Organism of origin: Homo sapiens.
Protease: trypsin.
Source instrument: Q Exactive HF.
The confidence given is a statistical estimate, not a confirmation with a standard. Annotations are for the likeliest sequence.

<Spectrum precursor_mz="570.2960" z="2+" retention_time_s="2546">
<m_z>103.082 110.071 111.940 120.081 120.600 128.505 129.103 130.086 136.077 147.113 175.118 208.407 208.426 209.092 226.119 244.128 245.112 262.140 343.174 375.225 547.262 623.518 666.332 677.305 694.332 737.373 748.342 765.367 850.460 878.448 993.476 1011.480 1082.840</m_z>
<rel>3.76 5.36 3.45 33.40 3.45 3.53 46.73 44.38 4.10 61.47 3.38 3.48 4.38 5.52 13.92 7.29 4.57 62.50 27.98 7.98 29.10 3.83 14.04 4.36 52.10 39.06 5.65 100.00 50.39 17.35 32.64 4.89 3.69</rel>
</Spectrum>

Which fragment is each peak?
147.113: y1 +K | 262.140: y2 +D | 375.225: y3 +I | 343.174: b3 +RAD | 547.262: b5 +FG | 694.332: b6 +F | 765.367: b7 +A | 878.448: b8 +I | 993.476: b9 +D | 129.103: y1-H2O | 130.086: y1-NH3 | 244.128: y2-H2O | 245.112: y2-NH3 | 677.305: b6-NH3 | 748.342: b7-NH3 | 666.332: a6 | 737.373: a7 | 850.460: a8 | 120.081: immonium F

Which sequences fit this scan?
RADFGFAIDK
Confidence: 99%
Next best: nothing close

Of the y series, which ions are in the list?
y1, y2 and y3.

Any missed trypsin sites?
Total missed: 1 (after R1).